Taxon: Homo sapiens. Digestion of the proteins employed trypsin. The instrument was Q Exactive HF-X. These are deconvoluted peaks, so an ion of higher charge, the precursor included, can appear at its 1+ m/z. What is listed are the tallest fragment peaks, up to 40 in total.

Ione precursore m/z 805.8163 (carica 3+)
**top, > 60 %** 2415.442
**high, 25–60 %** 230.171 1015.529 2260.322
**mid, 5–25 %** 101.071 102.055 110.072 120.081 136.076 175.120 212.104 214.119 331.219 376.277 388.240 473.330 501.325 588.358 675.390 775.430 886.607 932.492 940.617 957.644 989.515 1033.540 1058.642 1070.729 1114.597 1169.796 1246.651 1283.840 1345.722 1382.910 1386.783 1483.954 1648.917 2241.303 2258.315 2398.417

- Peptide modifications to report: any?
  Yes: a TMT 6/10/11-plex tag on the N-terminus and a TMT 6/10/11-plex tag on K17.

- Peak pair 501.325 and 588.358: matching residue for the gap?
  It works out to 87.033, which fits serine (S) (residue mass 87.032).

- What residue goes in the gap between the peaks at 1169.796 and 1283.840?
  The distance between the peaks is 114.044, which fits the residue mass of asparagine (N), 114.043.

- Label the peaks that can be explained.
  101.071: Imm-Q; 102.055: Imm-E; 175.120: y1; 214.119: VN internal; 230.171: cleaved tag; 331.219: b1; 388.240: b2; 473.330: a3; 501.325: b3; 588.358: b4; 675.390: b5; 886.607: y5; 932.492: b7; 940.617: y6-NH3; 957.644: y6; 1015.529: b8-H2O; 1033.540: b8; 1070.729: y7; 1114.597: b9-H2O; 1169.796: y8; 1246.651: b10; 1283.840: y9; 1345.722: b11; 1382.910: y10; 1483.954: y11; 2415.442: p

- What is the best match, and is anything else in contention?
  [TMT6plex]-TGLSSEQTVNVLAQILK[TMT6plex]R, 99%

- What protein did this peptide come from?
  General transcription factor IIF subunit 1 (GTF2F1, P35269), residues 482 to 499.

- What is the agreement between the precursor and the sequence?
  Compared with the calculated m/z (805.8160), the error amounts to +0.3 ppm.